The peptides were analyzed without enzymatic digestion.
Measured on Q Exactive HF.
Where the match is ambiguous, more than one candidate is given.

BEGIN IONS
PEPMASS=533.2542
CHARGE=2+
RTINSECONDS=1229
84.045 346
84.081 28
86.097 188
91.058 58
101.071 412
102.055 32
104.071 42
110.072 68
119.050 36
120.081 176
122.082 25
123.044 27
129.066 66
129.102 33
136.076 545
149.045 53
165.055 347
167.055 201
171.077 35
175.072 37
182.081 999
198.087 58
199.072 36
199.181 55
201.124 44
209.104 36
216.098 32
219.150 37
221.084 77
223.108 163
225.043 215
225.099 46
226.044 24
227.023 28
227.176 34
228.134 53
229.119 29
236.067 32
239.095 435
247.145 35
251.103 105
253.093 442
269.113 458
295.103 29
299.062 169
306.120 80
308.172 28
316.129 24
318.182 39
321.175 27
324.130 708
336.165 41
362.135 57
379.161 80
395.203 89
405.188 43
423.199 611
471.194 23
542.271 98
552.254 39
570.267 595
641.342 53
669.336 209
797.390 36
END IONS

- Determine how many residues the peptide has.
  Peptide length = 9 residues.

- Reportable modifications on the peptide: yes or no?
  Nope.

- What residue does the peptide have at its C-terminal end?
  It is tyrosine (Y).

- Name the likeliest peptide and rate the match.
  DHAVFVQSY, confident

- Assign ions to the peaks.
  84.045: immonium Q-NH3 | 101.071: immonium Q | 110.072: immonium H | 120.081: immonium F | 136.076: immonium Y | 182.081: y1 | 198.087: internal-QS-H2O | 209.104: internal-HA | 216.098: internal-QS | 219.150: internal-VF-CO | 225.099: a2 | 228.134: internal-VQ | 247.145: internal-VF | 251.103: y2-H2O | 253.093: b2 | 269.113: y2 | 306.120: b3-H2O | 308.172: internal-HAV | 318.182: internal-AVF | 324.130: b3 | 379.161: y3-H2O | 395.203: a4 | 405.188: b4-H2O | 423.199: b4 | 542.271: a5 | 552.254: b5-H2O | 570.267: b5 | 641.342: a6 | 669.336: b6 | 797.390: b7